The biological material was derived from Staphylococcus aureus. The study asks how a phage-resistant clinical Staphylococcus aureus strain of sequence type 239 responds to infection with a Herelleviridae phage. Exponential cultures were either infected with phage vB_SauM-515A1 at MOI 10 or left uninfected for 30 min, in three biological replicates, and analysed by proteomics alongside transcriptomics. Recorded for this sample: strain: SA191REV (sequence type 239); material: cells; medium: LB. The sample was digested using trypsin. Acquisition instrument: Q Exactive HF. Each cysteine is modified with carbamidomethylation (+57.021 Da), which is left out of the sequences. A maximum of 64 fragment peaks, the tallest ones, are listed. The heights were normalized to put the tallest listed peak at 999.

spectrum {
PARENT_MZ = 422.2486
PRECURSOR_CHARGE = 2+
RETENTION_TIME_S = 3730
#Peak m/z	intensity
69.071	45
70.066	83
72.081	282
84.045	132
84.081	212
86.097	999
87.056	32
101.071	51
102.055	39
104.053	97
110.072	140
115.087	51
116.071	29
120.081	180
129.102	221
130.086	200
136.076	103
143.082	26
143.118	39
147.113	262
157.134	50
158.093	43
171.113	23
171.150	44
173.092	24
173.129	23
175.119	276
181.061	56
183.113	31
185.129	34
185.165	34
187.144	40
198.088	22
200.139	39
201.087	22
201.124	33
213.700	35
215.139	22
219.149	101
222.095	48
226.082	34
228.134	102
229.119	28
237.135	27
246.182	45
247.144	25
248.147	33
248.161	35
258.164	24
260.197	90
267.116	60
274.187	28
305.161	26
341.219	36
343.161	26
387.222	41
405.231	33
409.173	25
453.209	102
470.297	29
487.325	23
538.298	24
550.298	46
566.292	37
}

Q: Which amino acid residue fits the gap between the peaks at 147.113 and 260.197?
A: gap=113.084; residue=leucine or isoleucine (L/I); residue mass=113.084

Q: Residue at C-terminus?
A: That is lysine (K).

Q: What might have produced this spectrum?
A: QDLNLLK
Certainty: fairly high, 90%

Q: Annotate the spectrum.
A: imm(L/I) 86.10; y1 147.11; y1-18 129.10; imm(K-17) 84.08; y1-17 130.09; imm(Q-17) 84.05; b4-18 453.21; y2 260.20; a1 101.07; b5-18 566.29; internal-LNL 341.22; b2-18 226.08; imm(N) 87.06; y4-17 470.30; internal-DLN 343.16; y4 487.33

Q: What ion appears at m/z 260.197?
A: At m/z 260.197 the ion is y2, which denotes the last 2 residues (LK), charge 1+.